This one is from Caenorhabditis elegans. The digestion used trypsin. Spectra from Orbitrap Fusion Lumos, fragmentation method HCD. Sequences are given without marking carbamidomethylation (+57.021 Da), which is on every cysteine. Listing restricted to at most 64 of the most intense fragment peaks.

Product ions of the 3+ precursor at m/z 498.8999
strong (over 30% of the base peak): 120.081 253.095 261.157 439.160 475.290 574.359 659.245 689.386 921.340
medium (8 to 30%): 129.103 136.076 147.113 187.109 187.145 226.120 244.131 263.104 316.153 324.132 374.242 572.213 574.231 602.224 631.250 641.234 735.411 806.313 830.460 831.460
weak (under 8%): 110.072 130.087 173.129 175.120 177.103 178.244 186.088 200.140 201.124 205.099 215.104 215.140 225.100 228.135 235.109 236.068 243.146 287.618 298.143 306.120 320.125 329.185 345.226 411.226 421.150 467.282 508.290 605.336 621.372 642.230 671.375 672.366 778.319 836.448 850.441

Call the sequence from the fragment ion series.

Taking the precursor at m/z 498.8999 with its charge of 3+, we get a neutral mass of 1493.678 Da.

y ions read from the C-terminal end; the starting point is water plus a proton (19.018):
y1 147.113: +128.095 = K
y2 261.157: +114.044 = N
y3 374.242: +113.085 = L/I
y4 475.290: +101.048 = T
y5 574.359: +99.069 = V
y6 689.386: +115.027 = D
y7 836.448: +147.062 = F
Delta (MH+ - last y): 658.24 = an unread stretch

b ladder as read from the N-terminus, with a proton (1.007) as the base:
b2 253.095: +252.088 = tentatively D + H, order unknown
b3 324.132: +71.037 = A
b4 439.160: +115.028 = D
b5 602.224: +163.064 = Y
b6 659.245: +57.021 = G
b7 806.313: +147.068 = F
b8 921.340: +115.027 = D

Partial sequence: (252.088 Da)ADYGFDVTLNK. L stands for leucine or isoleucine, which have the same mass.

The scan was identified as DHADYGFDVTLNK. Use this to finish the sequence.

252.088 = DH (calculated 252.086)
The whole peptide comes to 1493.679 Da, against 1493.678 measured.

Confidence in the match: 99%
Ions assigned:
110.072  immonium H
120.081  immonium F
129.103  y1-H2O
130.087  y1-NH3
136.076  immonium Y
147.113  y1
173.129  internal-VT-CO
177.103  internal-GF-CO
187.109  internal-DV-CO
187.145  internal-TL-CO
200.140  internal-LN-CO
201.124  internal-VT
205.099  internal-GF
215.104  internal-DV
215.140  internal-TL
225.100  a2
228.135  internal-LN
235.109  internal-FD-CO
243.146  y2-H2O
244.131  y2-NH3
253.095  b2
261.157  y2
263.104  internal-FD
298.143  internal-DVT-H2O
306.120  b3-H2O
316.153  internal-DVT
320.125  internal-GFD
324.132  b3
329.185  internal-TLN
374.242  y3
421.150  b4-H2O
439.160  b4
475.290  y4
574.231  a5
574.359  y5
602.224  b5
631.250  a6
641.234  b6-H2O
659.245  b6
671.375  y6-H2O
672.366  y6-NH3
689.386  y6
778.319  a7
806.313  b7
836.448  y7
921.340  b8